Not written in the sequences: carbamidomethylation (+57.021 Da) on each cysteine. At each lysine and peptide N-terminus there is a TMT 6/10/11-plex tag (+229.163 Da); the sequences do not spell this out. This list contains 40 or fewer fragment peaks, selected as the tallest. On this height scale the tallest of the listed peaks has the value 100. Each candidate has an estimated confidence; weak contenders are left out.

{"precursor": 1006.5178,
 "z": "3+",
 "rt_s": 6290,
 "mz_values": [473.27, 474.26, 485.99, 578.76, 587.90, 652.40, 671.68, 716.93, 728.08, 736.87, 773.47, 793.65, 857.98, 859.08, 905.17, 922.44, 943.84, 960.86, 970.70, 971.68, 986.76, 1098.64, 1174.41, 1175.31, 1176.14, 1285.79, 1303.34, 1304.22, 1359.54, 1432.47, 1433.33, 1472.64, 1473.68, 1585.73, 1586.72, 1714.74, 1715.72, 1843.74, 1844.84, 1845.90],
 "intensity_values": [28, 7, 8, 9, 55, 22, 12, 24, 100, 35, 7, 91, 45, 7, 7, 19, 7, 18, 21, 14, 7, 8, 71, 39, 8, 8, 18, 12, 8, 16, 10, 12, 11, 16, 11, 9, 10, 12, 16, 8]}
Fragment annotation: 473.27: y2 +PK, 905.17: y6, 1174.41: y9 +PDG, 1303.34: y10 +E, 652.40: y10++, 1432.47: y11 +E, 716.93: y11++, 773.47: y12++ +I, 960.86: y15++ +CTL, 1098.64: b9, 1359.54: b11 +CT, 1472.64: b12 +L, 736.87: b12++, 1585.73: b13 +I, 793.65: b13++, 1714.74: b14 +E, 857.98: b14++, 1843.74: b15 +E, 922.44: b15++, 728.08: b12-H2O++, 587.90: y9++ or y3, 970.70: b16++ or b8, 474.26: y2 isotope, 1175.31: y9 isotope, 1304.22: y10 isotope, 1433.33: y11 isotope, 1473.68: b12 isotope, 1586.72: b13 isotope, 1715.72: b14 isotope, 1844.84: b15 isotope
Ranked matches:
#1 TGGVLSLIQCTLIEEPDGSDDDPK (90%)
Theoretical neutral mass: 3016.5316 Da | Explained intensity: 90% | Bond coverage: 8 of 23 | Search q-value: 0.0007 | Source protein: Ras-specific guanine nucleotide-releasing factor 2 (Rasgrf2, P70392) | Residues: 518-541 | Protein's organism: Mus musculus | Observed mass: 3016.532 Da | Order not fixed by the main ion series: T1-Q9, C10-T11, P16-G18, S19-D22, P23-K24

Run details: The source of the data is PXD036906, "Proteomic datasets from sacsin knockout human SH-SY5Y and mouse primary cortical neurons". The sample analysed here came from Mus musculus. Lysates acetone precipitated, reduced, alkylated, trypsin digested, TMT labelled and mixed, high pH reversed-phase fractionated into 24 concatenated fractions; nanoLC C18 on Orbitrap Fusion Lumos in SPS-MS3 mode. Proteins were digested with trypsin. Fragmented using CID. Low-resolution MS/MS; allow 0.5 m/z on fragment masses.